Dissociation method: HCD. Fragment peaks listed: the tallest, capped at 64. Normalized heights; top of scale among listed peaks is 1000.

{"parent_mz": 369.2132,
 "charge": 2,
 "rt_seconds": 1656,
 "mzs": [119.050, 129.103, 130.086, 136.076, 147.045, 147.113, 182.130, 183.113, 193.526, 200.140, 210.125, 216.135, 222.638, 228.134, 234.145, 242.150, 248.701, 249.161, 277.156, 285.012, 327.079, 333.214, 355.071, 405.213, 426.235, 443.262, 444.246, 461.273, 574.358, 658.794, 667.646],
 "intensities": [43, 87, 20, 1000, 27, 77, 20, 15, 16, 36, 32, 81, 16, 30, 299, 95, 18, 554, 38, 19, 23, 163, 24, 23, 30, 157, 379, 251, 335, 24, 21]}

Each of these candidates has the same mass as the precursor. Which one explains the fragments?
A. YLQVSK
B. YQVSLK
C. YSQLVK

Candidate A. The b and y ion matches total 7 for A, 2 for B and 2 for C.

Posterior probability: 99%
Marked peaks: 129.103: y_1-H2O; 130.086: y_1-NH3; 136.076: immonium Y; 147.113: y_1; 200.140: internal QV-CO; 216.135: y_2-H2O; 228.134: internal QV; 234.145: y_2; 242.150: internal LQ; 249.161: a_2; 277.156: b_2; 333.214: y_3; 405.213: b_3; 443.262: y_4-H2O; 444.246: y_4-NH3; 461.273: y_4; 574.358: y_5